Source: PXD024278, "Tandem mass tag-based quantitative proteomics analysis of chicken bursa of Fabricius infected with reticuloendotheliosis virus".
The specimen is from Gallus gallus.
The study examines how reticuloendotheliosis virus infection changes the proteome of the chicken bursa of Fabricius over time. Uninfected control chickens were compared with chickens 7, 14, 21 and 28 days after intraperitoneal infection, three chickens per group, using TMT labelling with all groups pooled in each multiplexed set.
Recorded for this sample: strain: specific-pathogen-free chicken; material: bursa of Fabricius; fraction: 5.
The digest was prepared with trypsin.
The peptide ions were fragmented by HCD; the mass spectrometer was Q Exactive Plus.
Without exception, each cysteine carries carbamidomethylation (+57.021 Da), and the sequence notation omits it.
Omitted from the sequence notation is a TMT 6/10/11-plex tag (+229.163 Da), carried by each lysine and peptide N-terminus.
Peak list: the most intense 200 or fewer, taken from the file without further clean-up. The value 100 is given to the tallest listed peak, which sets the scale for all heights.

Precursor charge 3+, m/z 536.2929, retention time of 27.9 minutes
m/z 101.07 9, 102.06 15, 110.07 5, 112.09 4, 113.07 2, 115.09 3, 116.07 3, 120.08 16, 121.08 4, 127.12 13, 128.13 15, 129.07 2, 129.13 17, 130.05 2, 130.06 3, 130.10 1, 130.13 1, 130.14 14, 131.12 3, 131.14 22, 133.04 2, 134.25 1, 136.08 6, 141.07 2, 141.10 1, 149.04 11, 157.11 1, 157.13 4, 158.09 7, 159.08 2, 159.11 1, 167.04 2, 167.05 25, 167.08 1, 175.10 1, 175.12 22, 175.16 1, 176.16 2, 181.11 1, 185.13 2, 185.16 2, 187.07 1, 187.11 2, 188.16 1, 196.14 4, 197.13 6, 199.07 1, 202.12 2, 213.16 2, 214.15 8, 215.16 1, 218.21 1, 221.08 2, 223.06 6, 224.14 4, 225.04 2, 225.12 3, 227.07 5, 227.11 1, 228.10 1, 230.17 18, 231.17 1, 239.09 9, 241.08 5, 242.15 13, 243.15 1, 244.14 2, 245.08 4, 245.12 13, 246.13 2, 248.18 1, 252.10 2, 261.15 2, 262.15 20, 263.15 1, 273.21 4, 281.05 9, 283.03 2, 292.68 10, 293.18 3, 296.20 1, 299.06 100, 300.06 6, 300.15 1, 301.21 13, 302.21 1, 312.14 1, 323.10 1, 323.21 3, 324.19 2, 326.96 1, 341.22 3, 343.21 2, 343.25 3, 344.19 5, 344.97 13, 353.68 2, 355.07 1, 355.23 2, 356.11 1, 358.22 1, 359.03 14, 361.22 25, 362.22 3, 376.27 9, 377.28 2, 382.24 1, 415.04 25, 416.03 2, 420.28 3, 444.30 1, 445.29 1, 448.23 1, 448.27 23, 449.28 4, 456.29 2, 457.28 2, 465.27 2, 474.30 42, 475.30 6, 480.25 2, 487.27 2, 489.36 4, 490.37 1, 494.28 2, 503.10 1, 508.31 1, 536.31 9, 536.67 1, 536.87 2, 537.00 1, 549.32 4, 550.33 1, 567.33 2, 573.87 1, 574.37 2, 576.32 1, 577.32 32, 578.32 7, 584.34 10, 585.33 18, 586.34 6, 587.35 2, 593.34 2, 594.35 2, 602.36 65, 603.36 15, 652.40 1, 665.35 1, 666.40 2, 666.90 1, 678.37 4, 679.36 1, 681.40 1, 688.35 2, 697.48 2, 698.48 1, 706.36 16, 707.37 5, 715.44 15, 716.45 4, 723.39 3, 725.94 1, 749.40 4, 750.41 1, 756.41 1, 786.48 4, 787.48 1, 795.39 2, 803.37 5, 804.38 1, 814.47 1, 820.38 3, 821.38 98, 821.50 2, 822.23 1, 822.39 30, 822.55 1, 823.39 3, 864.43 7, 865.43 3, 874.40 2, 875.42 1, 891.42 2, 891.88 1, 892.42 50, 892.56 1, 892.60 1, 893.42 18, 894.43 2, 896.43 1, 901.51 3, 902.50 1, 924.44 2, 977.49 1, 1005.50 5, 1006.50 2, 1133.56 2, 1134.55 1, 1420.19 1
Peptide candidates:
1) AFEEDAIQLVSR (99%)
PTMs: only the fixed ones
Theoretical neutral mass: 1605.8565 Da
Mass error: +0.2 ppm
Backbone bonds with an ion: 11 of 11
Stretches of unproven order: none
Peaks accounted for: 821.38 b5, 602.36 y5, 892.42 b6, 474.30 y4, 577.32 b3, 822.39 b5+i, 361.22 y3, 448.27 b2, 175.12 y1, 131.14 reporter ion, 262.15 y2, 585.33 y5-NH3, 230.17 tag ion, 893.42 b6+i, 129.13 reporter ion, 706.36 b4, 120.08 immonium F, 102.06 immonium E, 715.44 y6, 603.36 y5+i, 128.13 reporter ion, 130.14 reporter ion, 127.12 reporter ion, 245.12 y2-NH3, 242.15 int. IQ, 301.21 b1, 584.34 y5-H2O, 292.68 y5-H2O²⁺, 101.07 immonium Q, 214.15 int. IQ-CO, 578.32 b3+i, 158.09 y1-NH3, 864.43 a6, 586.34 y5-NH3+i, 803.37 b5-H2O, 1005.50 b7, 227.07 int. ED-H2O, 707.37 b4+i, 344.19 y3-NH3, 245.08 int. ED, 678.37 a4, 157.13 int. AI-CO, 549.32 a3, 786.48 y7, 112.09 immonium R-NH3, 273.21 a1, 716.45 y6+i, 449.28 b2+i, 121.08 immonium F+i, 341.22 int. QLV, 420.28 a2, 865.43 a6+i, 362.22 y3+i, 901.51 y8, 823.39 b5+2i, 293.18 y5-H2O²⁺+i, 187.11 int. VS, 457.28 y4-NH3, 185.16 int. LV-CO, 688.35 b4-H2O, 874.40 b6-H2O, 343.21 y3-H2O, 456.29 y4-H2O, 1133.56 b8, 246.13 y2-NH3+i, 355.23 int. IQL, 244.14 y2-H2O, 213.16 int. LV, 185.13 int. AI, 159.08 int. DA-CO, 894.43 b6+2i, 263.15 y2+i, 550.33 a3+i, 187.07 int. DA, 159.11 int. VS-CO, 787.48 y7+i, 157.11 y1-H2O, 358.22 y6²⁺, 902.50 y8+i, 130.13 reporter ion, 181.11 y3²⁺, 231.17 tag ion+i, 804.38 b5-H2O+i, 300.15 int. DAI, 243.15 int. IQ+i, 302.21 b1+i, 215.16 int. IQ-CO+i